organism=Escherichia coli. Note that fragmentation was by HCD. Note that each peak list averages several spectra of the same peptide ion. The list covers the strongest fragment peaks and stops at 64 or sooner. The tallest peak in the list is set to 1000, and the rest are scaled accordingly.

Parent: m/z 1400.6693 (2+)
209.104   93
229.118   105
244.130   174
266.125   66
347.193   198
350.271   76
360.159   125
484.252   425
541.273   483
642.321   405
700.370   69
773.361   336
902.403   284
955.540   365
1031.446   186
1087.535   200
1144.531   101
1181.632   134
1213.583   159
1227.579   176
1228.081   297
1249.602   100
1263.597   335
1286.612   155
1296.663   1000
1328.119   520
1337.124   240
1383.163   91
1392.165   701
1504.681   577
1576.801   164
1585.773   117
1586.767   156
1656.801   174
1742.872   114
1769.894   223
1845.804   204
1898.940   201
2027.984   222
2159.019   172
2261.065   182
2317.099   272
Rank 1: VEMVQIVRPEDSMAALEEMTGHAEK (confidence 0.99)
Formula: C117H194N32O41S3; Monoisotopic mass: 2799.3241 Da; Backbone bonds with an ion: 16 of 24; Source protein: Serine--tRNA ligase (serS, P0A8L1); Species: Escherichia coli; Residues whose order the peaks leave open: V1-E2, V4-I6, V7-R8, P9-E10, S12-M13, A23-K25
Explained peaks:
209.104 → HA internal
229.118 → b2
266.125 → GHA internal
347.193 → y3
360.159 → b3
484.252 → y4
541.273 → y5
642.321 → y6
700.370 → b6
773.361 → y7
902.403 → y8
955.540 → b8
1031.446 → y9
1144.531 → y10
1181.632 → b10
1227.579 → b22++
1228.081 → b22++ M+1
1286.612 → y12
1296.663 → b11
1392.165 → precursor-NH3++
1504.681 → y14
1585.773 → b14
1586.767 → b14 M+1
1656.801 → b15
1769.894 → b16
1845.804 → y17
1898.940 → b17
2027.984 → b18
2159.019 → b19
2317.099 → b21